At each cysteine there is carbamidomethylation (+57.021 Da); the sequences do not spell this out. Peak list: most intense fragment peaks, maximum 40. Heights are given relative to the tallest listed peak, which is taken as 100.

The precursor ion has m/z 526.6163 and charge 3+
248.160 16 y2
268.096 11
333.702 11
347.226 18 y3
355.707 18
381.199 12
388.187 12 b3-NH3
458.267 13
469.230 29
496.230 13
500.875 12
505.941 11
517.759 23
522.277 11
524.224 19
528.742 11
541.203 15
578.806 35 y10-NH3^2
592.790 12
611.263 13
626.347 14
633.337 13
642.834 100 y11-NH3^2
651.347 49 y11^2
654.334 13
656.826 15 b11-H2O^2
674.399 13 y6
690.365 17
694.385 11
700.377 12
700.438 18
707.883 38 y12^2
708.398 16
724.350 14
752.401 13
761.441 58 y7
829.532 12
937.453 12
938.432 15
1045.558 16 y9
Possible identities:
  YLQQFHSLVDVTK	0.70
  YIQQFHSIVDVTK	0.30
Observed mass: 1576.827 Da

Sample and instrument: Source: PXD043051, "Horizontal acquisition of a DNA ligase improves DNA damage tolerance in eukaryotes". Material from Adineta vaga was analysed. Sample details: material: whole animal soluble protein extract. Proteolytic enzyme: trypsin. Acquisition was done on timsTOF Pro.